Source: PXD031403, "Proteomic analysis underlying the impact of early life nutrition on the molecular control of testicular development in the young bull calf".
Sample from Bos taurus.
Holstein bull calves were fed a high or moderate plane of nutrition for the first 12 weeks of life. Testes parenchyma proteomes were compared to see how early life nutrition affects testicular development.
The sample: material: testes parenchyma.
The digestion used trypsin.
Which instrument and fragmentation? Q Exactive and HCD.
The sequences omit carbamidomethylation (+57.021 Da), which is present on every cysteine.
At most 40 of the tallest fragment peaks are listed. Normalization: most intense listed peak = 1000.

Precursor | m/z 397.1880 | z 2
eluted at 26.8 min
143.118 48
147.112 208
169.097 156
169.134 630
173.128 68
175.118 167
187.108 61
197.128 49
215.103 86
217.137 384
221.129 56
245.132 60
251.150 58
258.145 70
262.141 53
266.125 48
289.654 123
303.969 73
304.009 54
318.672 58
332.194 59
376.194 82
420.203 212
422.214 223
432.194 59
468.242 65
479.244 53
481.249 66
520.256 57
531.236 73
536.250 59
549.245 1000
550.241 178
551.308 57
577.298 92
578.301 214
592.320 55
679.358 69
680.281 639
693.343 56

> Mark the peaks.
175.118: y1+
217.137: a2+
245.132: b2+
266.125: y5-H2O++
420.203: y4+
531.236: y5-H2O+
549.245: y5+

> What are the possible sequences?
MLEGGMR
Match confidence: 85%
Other contenders: another sequence or form, probability 15%

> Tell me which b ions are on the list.
b2.

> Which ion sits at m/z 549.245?
For m/z 549.245, the assignment is y5+: the last 5 residues (EGGMR), charge 1+.

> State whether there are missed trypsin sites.
No missed sites.

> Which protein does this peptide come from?
Carboxypeptidase A5 (CPA5, A0ABI0P4C7), residues 1 to 7.